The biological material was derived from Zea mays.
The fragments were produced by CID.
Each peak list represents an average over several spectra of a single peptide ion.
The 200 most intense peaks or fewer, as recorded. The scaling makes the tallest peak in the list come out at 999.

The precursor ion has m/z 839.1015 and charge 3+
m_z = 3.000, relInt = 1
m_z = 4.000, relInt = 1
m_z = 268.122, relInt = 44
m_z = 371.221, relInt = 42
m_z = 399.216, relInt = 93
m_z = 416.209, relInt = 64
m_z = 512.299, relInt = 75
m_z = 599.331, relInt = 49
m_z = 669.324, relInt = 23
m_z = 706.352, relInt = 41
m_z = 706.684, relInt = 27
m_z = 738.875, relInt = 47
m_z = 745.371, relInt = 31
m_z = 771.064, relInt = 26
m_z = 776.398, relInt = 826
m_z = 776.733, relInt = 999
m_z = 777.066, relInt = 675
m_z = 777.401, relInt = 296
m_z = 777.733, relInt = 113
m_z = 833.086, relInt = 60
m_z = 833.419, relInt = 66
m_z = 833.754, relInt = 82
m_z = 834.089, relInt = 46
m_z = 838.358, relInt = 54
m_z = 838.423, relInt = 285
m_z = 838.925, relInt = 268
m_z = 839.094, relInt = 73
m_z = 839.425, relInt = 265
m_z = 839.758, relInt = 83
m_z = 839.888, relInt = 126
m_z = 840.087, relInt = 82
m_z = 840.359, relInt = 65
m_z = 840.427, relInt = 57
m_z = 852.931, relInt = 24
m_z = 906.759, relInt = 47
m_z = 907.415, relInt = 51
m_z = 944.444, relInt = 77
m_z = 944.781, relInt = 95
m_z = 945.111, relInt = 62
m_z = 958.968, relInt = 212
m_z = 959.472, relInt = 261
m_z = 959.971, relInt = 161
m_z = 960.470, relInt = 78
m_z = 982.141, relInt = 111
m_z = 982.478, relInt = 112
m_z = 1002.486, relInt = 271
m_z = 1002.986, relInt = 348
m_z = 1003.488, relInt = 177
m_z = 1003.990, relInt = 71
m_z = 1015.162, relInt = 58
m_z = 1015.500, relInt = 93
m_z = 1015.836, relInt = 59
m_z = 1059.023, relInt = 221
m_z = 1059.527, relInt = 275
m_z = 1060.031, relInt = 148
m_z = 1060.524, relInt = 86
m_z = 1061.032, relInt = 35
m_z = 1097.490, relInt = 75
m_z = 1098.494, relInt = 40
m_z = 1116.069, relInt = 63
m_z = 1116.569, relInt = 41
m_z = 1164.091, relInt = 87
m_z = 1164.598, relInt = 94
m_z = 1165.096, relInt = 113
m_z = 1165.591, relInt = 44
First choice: STPIISPDLLSHASGNSNHVEALR (confidence 0.90)
Modified residues: none
Calculated monoisotopic mass: 2514.2827 Da
Matched intensity: 70%
Backbone bonds with an ion: 6 of 23
Stretches of unproven order: S1-T2, P3-I4, P7-D8, L9-G15, N16-R24
Peak assignments: 268.122 b3-H2O, 371.221 a4, 399.216 b4, 512.299 b5, 599.331 b6, 738.875 b15^2+, 776.398 y22^3+, 776.733 y22^3+ isotope, 777.066 y22^3+ 2nd isotope, 777.401 y22^3+ 3rd isotope, 833.086 parent-H2O^3+, 833.419 parent-H2O^3+ isotope, 833.754 parent-H2O^3+ 2nd isotope, 834.089 parent-H2O^3+ 3rd isotope, 839.094 parent^3+, 852.931 y16^2+, 958.968 y18^2+, 959.472 y18^2+ isotope, 959.971 y18^2+ 2nd isotope, 960.470 y18^2+ 3rd isotope, 1002.486 y19^2+, 1002.986 y19^2+ isotope, 1003.488 y19^2+ 2nd isotope, 1003.990 y19^2+ 3rd isotope, 1059.023 y20^2+, 1059.527 y20^2+ isotope, 1060.031 y20^2+ 2nd isotope, 1060.524 y20^2+ 3rd isotope, 1164.091 y22^2+, 1164.598 y22^2+ isotope, 1165.096 y22^2+ 2nd isotope, 1165.591 y22^2+ 3rd isotope